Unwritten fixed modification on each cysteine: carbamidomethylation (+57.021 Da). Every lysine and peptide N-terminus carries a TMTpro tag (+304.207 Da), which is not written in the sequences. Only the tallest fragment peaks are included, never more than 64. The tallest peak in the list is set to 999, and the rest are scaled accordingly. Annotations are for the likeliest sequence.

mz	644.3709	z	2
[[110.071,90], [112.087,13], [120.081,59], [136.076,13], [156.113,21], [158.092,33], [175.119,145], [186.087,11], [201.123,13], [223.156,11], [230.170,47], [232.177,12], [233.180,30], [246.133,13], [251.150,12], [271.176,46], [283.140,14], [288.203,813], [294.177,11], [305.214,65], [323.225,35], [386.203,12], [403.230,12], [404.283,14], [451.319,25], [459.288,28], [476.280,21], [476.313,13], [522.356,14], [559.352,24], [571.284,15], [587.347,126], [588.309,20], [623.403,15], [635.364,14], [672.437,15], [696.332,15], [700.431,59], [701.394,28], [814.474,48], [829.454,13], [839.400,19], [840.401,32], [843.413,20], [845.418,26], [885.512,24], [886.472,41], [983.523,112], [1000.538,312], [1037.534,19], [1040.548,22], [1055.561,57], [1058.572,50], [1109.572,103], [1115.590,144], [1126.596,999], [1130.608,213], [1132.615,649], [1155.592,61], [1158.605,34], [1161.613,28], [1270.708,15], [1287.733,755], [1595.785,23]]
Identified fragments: 175.119 y(1) +R; 288.203 y(2) +L; 403.230 y(3) +D; 588.309 y(5) +NA; 701.394 y(6) +L; 829.454 y(7) +Q; 886.472 y(8) +G; 459.288 b(2) +PG; 587.347 b(3) +Q; 700.431 b(4) +L; 814.474 b(5) +N; 885.512 b(6) +A; 1000.538 b(7) +D; 158.092 y(1)-NH3; 271.176 y(2)-NH3; 386.203 y(3)-NH3; 571.284 y(5)-NH3; 559.352 a(3); 672.437 a(4); 635.364 precursor-H2O²⁺; 1287.733 precursor; 112.087 imm(R-NH3); 305.214 cleaved tag
Proposed peptide: PGQLNADLR (99%)
Modified residues: only the fixed ones; Chemical formula: C49[13C]7H95N15[15N]2O17; Calculated mass: 1286.7267 Da; Error: +0.4 ppm; Intensity explained: 46%; Backbone bonds with an ion: 8 of 8; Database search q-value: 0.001; Cleavage: one end was not made by the enzyme

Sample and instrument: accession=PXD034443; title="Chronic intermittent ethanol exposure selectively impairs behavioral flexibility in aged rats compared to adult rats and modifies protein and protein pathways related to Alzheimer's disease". The origin of the sample is Rattus norvegicus. The digestion used trypsin. Note that the instrument was Q Exactive HF.